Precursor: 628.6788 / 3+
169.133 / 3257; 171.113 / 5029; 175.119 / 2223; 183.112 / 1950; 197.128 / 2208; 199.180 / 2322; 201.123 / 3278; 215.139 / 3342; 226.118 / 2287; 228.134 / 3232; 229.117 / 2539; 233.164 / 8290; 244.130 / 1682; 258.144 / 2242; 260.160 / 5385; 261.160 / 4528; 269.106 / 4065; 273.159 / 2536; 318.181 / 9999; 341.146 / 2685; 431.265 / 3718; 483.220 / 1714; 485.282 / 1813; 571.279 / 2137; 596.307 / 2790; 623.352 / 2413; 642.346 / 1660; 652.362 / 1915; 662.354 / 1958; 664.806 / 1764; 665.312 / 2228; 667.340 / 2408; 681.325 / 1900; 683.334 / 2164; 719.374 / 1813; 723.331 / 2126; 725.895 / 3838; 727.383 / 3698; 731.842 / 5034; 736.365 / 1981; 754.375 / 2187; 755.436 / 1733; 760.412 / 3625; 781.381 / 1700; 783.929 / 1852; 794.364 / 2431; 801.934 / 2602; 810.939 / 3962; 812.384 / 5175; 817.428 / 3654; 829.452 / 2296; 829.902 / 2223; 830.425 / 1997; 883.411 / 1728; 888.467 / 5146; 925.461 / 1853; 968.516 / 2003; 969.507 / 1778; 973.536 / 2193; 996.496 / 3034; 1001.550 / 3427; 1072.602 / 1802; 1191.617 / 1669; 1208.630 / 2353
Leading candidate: GLFIIDKEGVIQHSTIN 99%
Mods: none | Elemental formula: C85H138N22O26 | Calculated monoisotopic mass: 1883.0153 Da | Error: -0.4 ppm | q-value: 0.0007 | Neutral mass: 1883.015 Da | Order not shown by the fragments: G1-L2, I5-E8, I11-Q12, H13-N17
Assignments: [(571.279, "y5"), (968.516, "y9"), (727.383, "y13++"), (783.929, "y14++"), (171.113, "b2"), (318.181, "b3"), (431.265, "b4"), (973.536, "b9"), (1072.602, "b10"), (228.134, "y2-H2O"), (229.117, "y2-NH3"), (681.325, "y6-H2O"), (1208.630, "y11-NH3"), (760.412, "b14-H2O++"), (810.939, "b15-H2O++")]

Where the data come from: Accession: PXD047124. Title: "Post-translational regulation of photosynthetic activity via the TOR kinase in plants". Sample from Nicotiana benthamiana. Sample conditions: material: leaf; treatment: AZD-8055 (TOR inhibitor); dose: 10 µM. The protease here was trypsin. Peptides were fragmented with HCD and the spectra were recorded on Q Exactive.